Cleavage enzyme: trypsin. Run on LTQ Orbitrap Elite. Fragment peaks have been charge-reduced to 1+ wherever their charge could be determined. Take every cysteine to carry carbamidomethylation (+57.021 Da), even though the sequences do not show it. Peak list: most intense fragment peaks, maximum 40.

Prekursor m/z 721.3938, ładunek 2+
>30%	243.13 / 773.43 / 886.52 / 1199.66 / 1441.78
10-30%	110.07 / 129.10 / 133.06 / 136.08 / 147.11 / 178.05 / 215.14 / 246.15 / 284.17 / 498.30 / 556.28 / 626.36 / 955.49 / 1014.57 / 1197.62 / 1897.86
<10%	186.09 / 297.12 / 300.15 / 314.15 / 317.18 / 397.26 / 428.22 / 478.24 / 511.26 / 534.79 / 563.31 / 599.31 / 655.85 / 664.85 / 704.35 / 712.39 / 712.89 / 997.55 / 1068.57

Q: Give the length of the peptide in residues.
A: Peptide length = 12 residues.

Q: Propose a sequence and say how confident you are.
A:
1) LEGQQLFQTIHK | 99%

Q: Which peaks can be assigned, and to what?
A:
  110.07 Imm-H
  129.10 y_1-H2O
  147.11 y_1
  186.09 internal GQ
  215.14 a_2
  243.13 b_2
  284.17 y_2
  300.15 b_3
  314.15 internal GQQ
  397.26 y_3
  428.22 b_4
  498.30 y_4
  556.28 b_5
  563.31 y_9-NH3++
  626.36 y_5
  655.85 y_11-H2O++
  664.85 y_11++
  712.39 parent-H2O++
  712.89 parent-NH3++
  773.43 y_6
  886.52 y_7
  997.55 y_8-NH3
  1014.57 y_8
  1199.66 y_10
  1441.78 parent